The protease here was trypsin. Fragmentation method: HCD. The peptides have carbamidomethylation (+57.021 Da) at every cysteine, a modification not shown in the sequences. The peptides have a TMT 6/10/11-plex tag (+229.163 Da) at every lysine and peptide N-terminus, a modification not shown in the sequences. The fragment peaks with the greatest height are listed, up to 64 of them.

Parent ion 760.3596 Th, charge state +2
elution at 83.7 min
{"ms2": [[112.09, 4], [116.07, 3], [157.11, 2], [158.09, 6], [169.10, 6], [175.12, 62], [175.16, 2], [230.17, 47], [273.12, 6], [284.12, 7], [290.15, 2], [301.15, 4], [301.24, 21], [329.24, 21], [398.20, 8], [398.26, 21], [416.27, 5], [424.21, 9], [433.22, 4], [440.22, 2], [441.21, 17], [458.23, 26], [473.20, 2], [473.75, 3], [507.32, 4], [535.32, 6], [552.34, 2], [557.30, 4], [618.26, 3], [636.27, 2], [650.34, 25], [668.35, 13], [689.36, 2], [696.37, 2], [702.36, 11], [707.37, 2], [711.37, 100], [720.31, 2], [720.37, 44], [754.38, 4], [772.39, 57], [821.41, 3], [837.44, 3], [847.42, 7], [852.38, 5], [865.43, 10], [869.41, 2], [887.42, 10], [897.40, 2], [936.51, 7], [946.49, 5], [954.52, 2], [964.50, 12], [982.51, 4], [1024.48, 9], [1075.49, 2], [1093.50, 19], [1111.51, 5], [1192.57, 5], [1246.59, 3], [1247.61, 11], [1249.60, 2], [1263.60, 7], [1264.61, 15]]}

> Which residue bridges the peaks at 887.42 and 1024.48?
Between the peaks lies a gap of 137.06, matching histidine (H), for which the residue mass is 137.06.

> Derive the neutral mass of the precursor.
Subtract 1.00728 from the m/z and multiply the result by 2: 1518.705 Da.

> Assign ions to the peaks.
{"R-NH3 immonium": 112.09, "y1-H2O": 157.11, "y1-NH3": 158.09, "internal PA": 169.10, "y1": 175.12, "whole tag": 230.17, "y2-NH3": 273.12, "internal PAD": 284.12, "y2": 290.15, "a1": 301.24, "b1": 329.24, "b2-H3PO4": 398.26, "b7-H3PO4^2": 433.22, "y4-H2O": 440.22, "y4-NH3": 441.21, "y4": 458.23, "b7-H2O^2": 473.20, "b3-H3PO4": 535.32, "y5": 557.30, "b4-H3PO4": 650.34, "b5-H3PO4": 707.37, "precursor-H3PO4^2": 711.37, "y8-H2O": 754.38, "y8": 772.39, "b7-H3PO4": 865.43, "y9-H2O": 869.41, "y9": 887.42, "b8-H3PO4": 964.50, "y10": 1024.48, "y11-H3PO4": 1093.50, "b11-H3PO4": 1247.61}

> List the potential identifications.
- VS[Phospho]HDGGTVPADR, probability 0.99

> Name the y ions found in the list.
y1, y2, y4, y5, y8, y9 and y10.

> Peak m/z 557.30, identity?
Ion: y5. m/z: 557.30. Corresponds to the last 5 residues (VPADR), charge 1+.

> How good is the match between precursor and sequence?
The m/z should be 760.3588 in theory, so the error is +1.0 ppm.